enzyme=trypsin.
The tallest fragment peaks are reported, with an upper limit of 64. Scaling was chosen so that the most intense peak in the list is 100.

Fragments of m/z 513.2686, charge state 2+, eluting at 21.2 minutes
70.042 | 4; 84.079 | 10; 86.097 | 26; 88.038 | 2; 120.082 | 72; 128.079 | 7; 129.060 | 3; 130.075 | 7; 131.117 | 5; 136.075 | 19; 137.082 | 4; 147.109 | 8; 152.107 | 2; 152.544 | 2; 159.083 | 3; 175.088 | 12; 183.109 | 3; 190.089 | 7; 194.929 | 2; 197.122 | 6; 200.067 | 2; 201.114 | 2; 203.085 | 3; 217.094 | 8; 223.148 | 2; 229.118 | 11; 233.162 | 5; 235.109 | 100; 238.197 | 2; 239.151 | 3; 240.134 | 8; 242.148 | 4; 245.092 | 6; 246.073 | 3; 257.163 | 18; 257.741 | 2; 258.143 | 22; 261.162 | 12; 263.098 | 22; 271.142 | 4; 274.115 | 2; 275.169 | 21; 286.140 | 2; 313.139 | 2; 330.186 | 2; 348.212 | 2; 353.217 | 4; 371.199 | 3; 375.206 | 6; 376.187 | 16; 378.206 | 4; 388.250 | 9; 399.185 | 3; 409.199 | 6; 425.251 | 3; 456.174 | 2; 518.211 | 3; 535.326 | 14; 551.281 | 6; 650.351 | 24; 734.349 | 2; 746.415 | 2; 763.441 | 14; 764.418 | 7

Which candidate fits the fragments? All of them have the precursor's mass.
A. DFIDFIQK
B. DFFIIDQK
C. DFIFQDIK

A; DFIDFIQK. Series b and y, matched ions: 8 for A, 4 for B and 5 for C.

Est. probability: 99%
Assigned peaks:
84.079 imm(K-NH3)
86.097 imm(L/I)
88.038 a1
120.082 imm(F)
147.109 y1
229.118 int(ID)
233.162 int(FI-CO)
235.109 a2
242.148 int(IQ)
245.092 b2-H2O
257.163 y2-H2O
258.143 y2-NH3
261.162 int(FI)
263.098 b2
275.169 y2
376.187 b3
388.250 y3
535.326 y4
650.351 y5
746.415 y6-NH3
763.441 y6